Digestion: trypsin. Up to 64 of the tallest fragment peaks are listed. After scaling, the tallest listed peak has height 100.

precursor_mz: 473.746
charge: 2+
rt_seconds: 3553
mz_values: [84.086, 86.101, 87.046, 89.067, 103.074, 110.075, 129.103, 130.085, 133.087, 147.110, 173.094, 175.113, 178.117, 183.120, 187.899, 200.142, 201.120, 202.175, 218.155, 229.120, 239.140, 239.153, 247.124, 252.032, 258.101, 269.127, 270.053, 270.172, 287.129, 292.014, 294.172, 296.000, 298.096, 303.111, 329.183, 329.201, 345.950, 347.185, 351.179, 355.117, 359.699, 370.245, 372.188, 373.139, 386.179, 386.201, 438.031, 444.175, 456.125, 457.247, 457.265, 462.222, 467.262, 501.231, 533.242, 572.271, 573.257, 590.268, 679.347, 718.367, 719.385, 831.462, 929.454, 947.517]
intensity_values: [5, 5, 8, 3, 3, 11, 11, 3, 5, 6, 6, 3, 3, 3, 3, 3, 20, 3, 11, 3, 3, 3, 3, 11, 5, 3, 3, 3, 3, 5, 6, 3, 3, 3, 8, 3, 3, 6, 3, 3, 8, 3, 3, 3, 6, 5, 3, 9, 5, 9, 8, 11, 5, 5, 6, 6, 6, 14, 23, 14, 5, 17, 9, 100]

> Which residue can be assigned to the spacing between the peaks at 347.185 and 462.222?
Peak-to-peak difference 115.037; matches aspartate (D), residue mass 115.027.

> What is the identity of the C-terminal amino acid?
Lysine, i.e. K.

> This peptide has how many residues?
8 residues.

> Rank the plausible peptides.
DIKQDEAK
Conf.: firm, 99%

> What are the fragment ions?
201.120 is a2; 831.462 is y7; 590.268 is y5; 718.367 is y6; 129.103 is y1-H2O; 218.155 is y2; 462.222 is y4; 444.175 is internal QDEA; 329.183 is y3-H2O; 359.699 is y6++; 147.110 is y1; 347.185 is y3; 572.271 is y5-H2O; 573.257 is y5-NH3; 467.262 is b4-H2O; 501.231 is internal KQDE; 130.085 is y1-NH3; 200.142 is y2-H2O; 229.120 is b2; 287.129 is y5-NH3++; 351.179 is y6-NH3++; 370.245 is internal IKQ; 372.188 is internal KQD; 373.139 is internal QDE

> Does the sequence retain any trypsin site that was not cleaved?
1: after K3.